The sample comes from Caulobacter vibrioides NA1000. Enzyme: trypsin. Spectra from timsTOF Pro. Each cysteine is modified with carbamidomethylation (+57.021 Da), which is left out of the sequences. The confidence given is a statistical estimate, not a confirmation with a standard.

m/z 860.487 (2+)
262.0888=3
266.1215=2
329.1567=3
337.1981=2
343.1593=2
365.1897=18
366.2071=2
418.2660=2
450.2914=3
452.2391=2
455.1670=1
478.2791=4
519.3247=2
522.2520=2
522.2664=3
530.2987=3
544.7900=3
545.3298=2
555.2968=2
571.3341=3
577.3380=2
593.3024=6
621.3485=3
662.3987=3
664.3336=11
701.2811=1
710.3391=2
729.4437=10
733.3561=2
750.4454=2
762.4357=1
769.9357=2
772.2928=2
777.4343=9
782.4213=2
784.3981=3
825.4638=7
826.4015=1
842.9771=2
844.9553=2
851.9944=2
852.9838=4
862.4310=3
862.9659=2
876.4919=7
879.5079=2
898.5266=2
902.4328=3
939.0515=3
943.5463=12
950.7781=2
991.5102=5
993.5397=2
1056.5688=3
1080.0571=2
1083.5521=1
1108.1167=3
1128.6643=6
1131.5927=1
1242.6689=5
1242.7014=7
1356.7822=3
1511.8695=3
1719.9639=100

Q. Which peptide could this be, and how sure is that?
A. AHGVIDAIVDPLTSALK
How sure: 0.99

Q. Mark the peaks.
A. b3 = 266.1215; a4 = 337.1981; b4 = 365.1897; y4 = 418.2660; b5 = 478.2791; b11++ = 544.7900; b6 = 593.3024; b7 = 664.3336; y7 = 729.4437; b8 = 777.4343; b9 = 876.4919; y9 = 943.5463; b10 = 991.5102; y12 = 1242.7014; y15 = 1511.8695; prec = 1719.9639

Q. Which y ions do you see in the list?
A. y4, y7, y9, y12 and y15.

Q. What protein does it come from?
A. Arginine biosynthesis bifunctional protein ArgJ (argJ, A0A0H3CE38), residues 23 to 39.

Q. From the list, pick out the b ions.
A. b3, b4, b5, b6, b7, b8, b9, b10 and b11.